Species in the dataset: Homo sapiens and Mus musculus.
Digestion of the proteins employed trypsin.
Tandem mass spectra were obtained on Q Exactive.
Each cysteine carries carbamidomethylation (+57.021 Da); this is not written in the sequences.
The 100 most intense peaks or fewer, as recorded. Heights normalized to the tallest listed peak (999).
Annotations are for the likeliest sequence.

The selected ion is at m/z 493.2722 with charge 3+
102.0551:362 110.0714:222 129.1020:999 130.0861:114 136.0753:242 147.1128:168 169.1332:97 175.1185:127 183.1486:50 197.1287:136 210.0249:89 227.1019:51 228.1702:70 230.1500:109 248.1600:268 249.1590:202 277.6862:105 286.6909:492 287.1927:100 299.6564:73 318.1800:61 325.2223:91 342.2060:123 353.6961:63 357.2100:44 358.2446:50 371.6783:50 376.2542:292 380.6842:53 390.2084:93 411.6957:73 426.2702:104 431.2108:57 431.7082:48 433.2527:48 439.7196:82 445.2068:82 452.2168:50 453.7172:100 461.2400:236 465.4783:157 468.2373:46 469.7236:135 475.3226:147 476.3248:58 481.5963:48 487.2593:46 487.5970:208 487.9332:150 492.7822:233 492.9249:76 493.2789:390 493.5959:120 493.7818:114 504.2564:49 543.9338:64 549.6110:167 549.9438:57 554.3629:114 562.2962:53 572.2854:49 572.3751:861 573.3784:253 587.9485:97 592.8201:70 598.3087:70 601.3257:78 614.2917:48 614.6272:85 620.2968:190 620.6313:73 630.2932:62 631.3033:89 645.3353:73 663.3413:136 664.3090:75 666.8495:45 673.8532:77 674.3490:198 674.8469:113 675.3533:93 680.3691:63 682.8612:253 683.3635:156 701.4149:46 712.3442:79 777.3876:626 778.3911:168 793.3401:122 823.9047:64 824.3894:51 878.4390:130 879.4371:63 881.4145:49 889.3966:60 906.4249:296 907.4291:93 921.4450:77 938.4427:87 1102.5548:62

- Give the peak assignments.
  102.0551: imm(E)
129.1020: y1-18
130.0861: y1-17
136.0753: imm(Y)
147.1128: y1
169.1332: int(PV-28)
197.1287: int(PV)
227.1019: int(EP)
228.1702: int(VK)
230.1500: y2-18
248.1600: y2
249.1590: a2
277.6862: y5-18(2+)
286.6909: y5(2+)
287.1927: y5(2+) isotope
325.2223: int(PVK)
342.2060: y6-18(2+)
358.2446: y3-18
376.2542: y3
380.6842: b6-17(2+)
426.2702: int(PVKT)
433.2527: b3
445.2068: b7-17(2+)
453.7172: b7(2+)
475.3226: y4
476.3248: y4 isotope
487.5970: precursor-17(3+)
487.9332: precursor-17(3+) isotope
554.3629: y5-18
562.2962: b4
572.3751: y5
573.3784: y5 isotope
592.8201: y10-17(2+)
601.3257: y10(2+)
645.3353: b5-18
663.3413: b5
673.8532: y11-18(2+)
674.3490: y11-17(2+)
674.8469: y11-17(2+) isotope
675.3533: y11-17(2+) 2nd isotope
682.8612: y11(2+)
683.3635: y11(2+) isotope
701.4149: y6
777.3876: b6
778.3911: b6 isotope
878.4390: a7
879.4371: a7 isotope
889.3966: b7-17
906.4249: b7
907.4291: b7 isotope
1102.5548: b9

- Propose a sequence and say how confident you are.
  * LYRETNEPVKTK	almost certain

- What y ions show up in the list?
  y1, y2, y3, y4, y5, y6, y10 and y11.